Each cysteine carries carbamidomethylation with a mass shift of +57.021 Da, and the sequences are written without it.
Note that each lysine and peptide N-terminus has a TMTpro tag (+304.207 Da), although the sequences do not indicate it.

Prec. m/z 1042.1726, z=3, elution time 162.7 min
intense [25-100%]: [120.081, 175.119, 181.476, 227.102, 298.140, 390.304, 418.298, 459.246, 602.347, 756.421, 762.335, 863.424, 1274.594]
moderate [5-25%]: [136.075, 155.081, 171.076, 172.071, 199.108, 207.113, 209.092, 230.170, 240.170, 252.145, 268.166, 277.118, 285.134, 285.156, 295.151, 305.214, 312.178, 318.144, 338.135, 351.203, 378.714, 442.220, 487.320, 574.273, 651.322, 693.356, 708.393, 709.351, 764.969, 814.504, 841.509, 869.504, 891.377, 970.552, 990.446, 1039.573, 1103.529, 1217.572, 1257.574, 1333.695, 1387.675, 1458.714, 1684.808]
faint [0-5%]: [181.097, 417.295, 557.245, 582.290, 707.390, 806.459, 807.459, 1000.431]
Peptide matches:
* ICDP[Oxidation]GLTSFEPEALGNLVEGMDFHR [65%]
Observed mass: 3123.496 Da
Explained peaks:
imm(F): 120.081
internal-P[Oxidation]G: 171.076
internal-GN: 172.071
y_1: 175.119
internal-EP-CO: 199.108
internal-EP-H2O: 209.092
internal-EP: 227.102
internal-FE: 277.118
internal-FH: 285.134
internal-LGN: 285.156
y_2-NH3: 295.151
internal-PEA: 298.140
cleaved tag: 305.214
y_2: 312.178
a_1: 390.304
b_1: 418.298
y_3-NH3: 442.220
y_3: 459.246
y_4-NH3: 557.245
y_4: 574.273
internal-PEALGN: 582.290
b_3: 693.356
y_6: 762.335
b_5: 863.424
y_7: 891.377
y_8: 990.446
y_9: 1103.529
y_10: 1217.572
y_11-NH3: 1257.574
y_11: 1274.594
y_12: 1387.675
y_13: 1458.714
y_15: 1684.808

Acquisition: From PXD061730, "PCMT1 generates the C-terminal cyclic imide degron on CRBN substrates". Organisms in this study: Homo sapiens and Mus musculus. The study tests whether the enzyme PCMT1 forms the C-terminal cyclic imide degron recognised by cereblon (CRBN), and how PCMT1 and CRBN regulate substrates such as GLUL and PPA1. The deposited runs are high-pH fractions of one TMT-multiplexed proteome of hippocampus from wild-type and Crbn knockout mice, with 4 mice per genotype. Sample conditions: run type: fraction series; material: hippocampus; tmt channels: wild type and Crbn knockout mice (4 each); fraction: 10. The sample was digested using trypsin. Run on Orbitrap Eclipse, fragmented with HCD.